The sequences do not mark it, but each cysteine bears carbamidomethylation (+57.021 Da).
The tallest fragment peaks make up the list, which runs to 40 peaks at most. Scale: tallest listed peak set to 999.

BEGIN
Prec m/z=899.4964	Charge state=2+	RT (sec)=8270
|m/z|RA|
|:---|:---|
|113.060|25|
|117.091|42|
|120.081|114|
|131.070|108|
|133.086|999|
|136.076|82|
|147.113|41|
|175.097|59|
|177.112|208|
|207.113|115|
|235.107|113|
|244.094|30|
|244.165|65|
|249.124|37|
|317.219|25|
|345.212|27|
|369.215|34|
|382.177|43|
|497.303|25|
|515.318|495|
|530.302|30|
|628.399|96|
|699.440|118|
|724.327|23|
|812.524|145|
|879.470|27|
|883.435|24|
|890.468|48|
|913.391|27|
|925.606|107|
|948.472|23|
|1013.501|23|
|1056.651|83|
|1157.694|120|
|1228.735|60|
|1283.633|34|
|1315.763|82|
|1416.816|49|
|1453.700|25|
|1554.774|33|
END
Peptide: AYFTSATMIIAIPTGIK (confidence 0.99)
PTMs: none
Monoisotopic mass: 1796.9746 Da
Share of listed intensity explained: 52%
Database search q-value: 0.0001
Observed mass: 1796.978 Da
Residues the ladder does not order: A1-Y2, P13-T14, G15-I16
Matched peaks: y(5) 515.318 | y(8) 812.524 | y(11) 1157.694 | y(7) 699.440 | a(2) 207.113 | imm(F) 120.081 | b(2) 235.107 | y(9) 925.606 | y(6) 628.399 | y(10) 1056.651 | imm(Y) 136.076 | y(13) 1315.763 | y(12) 1228.735 | y(14) 1416.816 | b(3) 382.177 | y(1) 147.113 | int(FT) 249.124 | int(IPTG) 369.215 | y(3) 317.219 | y(5)-H2O 497.303 | b(7)-H2O 724.327

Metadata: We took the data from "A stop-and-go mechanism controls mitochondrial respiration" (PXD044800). The sample was taken from Saccharomyces cerevisiae. Recorded for this sample: material: mitochondria. The protease here was trypsin. Run on Orbitrap Exploris 480.